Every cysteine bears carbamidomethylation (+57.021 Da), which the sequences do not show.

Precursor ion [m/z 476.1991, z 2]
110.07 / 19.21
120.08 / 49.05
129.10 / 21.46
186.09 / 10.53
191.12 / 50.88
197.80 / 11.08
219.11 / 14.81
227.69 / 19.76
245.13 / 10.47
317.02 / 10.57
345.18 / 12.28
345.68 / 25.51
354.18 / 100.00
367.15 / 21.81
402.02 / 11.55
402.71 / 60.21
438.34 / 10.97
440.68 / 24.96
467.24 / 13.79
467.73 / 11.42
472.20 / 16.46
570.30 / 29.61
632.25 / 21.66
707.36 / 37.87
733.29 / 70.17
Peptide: AFTCHCR
Conf.: almost certain
Competing matches: -
Molecular formula: C38H58N14O11S2 | Intensity explained: 42% | Cleavages seen: 4 of 6 | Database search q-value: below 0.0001 | Protein: Defensin-6 (DEFA6, Q01524) | Observed mass: 950.384 Da | Order not fixed by the main ion series: H5-R7
Peaks accounted for:
- immonium H, 110.07
- immonium F, 120.08
- a2, 191.12
- b2, 219.11
- y5^2, 367.15
- y6^2, 440.68
- y3, 472.20
- y4, 632.25
- y5, 733.29

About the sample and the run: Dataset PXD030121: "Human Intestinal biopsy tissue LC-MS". The sample is from Homo sapiens. The sample: material: colon biopsy tissue; clinical group: severe ulcerative colitis; treatment: none (no infliximab history). Proteins were proteolysed with trypsin. MS instrument: Orbitrap Exploris 480 | fragmentation: HCD.